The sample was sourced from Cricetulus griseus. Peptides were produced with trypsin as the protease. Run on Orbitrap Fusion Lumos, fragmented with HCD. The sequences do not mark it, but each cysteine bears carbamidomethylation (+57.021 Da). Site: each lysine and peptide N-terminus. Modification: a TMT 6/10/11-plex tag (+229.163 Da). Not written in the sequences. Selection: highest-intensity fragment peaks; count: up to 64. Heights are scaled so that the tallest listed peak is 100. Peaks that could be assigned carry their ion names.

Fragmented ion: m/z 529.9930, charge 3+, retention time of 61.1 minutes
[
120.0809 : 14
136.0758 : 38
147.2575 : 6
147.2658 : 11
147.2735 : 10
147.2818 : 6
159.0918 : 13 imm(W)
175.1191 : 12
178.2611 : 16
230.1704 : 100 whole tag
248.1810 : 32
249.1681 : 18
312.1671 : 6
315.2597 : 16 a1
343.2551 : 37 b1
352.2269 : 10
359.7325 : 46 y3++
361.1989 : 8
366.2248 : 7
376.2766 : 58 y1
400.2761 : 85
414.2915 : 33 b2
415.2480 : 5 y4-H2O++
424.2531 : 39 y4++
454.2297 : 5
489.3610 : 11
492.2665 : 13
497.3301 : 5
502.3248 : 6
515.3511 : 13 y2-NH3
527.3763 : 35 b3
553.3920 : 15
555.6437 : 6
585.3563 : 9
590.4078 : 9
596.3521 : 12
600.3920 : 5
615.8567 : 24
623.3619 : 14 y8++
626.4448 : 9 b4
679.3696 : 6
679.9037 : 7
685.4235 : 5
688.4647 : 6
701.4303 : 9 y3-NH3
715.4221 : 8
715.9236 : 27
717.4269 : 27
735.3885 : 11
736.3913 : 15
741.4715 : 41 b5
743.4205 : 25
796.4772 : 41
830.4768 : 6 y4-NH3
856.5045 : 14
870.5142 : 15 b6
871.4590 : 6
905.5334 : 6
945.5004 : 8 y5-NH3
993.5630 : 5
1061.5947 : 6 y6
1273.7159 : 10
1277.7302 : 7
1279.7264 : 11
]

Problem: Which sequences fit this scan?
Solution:
* LAIVDEWRK	0.99

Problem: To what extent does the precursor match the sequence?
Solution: Calculated m/z: 529.9923; error: +1.4 ppm.

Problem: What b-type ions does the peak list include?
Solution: b1, b2, b3, b4, b5 and b6.

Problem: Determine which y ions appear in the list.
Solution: y1, y3, y4, y6 and y8.

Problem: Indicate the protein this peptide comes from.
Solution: N-acylneuraminate cytidylyltransferase (A0A8C2MX34), residues 349 to 357; the same sequence is also encoded elsewhere (other genes: 2).